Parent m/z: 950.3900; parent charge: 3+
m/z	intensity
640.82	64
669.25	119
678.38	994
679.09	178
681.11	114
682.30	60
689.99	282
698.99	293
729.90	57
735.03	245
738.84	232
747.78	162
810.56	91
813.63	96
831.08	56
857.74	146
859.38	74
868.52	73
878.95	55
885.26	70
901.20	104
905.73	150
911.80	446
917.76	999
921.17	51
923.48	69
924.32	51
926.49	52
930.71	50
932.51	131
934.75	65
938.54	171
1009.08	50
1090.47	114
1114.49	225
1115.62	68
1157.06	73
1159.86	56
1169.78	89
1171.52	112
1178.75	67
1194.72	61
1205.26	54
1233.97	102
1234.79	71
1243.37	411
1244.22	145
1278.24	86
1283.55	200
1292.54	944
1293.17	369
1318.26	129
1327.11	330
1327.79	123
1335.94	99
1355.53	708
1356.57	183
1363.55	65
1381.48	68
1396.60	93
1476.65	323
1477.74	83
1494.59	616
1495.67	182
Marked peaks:
mz,ion
1114.49,y10
1171.52,y11 +G
1355.53,y13 +PS
678.38,y13++
735.03,y14++ +L
857.74,y17++ +SGT
640.82,b11++
1494.59,b13 +TL
1178.75,b22++
1292.54,b24++ +EV
1335.94,b25++ +S
669.25,y13-H2O++
1363.55,b12-H2O
1396.60,b13-H3PO4
698.99,b13-H3PO4++
738.84,b13-H2O++
859.38,b16-H2O++
1169.78,b22-H2O++
1233.97,b23-H2O++
1327.11,b25-H2O++
747.78,b13++ or b14-H3PO4++
1243.37,b23++ or b24-H3PO4++
1283.55,b12-H3PO4 or b24-H2O++
917.76,precursor-H3PO4+++
1115.62,y10 isotope
1356.57,y13 isotope
1495.67,b13 isotope
Putative IDs:
#1 SRTLS[+79.9663]QS[+79.9663]SESGTLPSGPPGHTMEVSC[+57.0215] [0.10]
#2 SRTLS[+79.9663]QSS[+79.9663]ESGTLPSGPPGHTMEVSC[+57.0215] [0.10]
#3 SRTLSQS[+79.9663]S[+79.9663]ESGTLPSGPPGHTMEVSC[+57.0215] [0.10]
#4 S[+79.9663]RTLS[+79.9663]QSSESGTLPSGPPGHTMEVSC[+57.0215] [0.05]
Neutral mass: 2848.148 Da

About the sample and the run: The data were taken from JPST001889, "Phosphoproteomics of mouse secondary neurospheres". Sample species: Mus musculus. Sample conditions: material: secondary neurospheres (neural stem cells). For digestion, trypsin was used. Mass spectrometer used: LTQ Orbitrap. Fragments were measured at unit resolution, so match them within 0.5 m/z.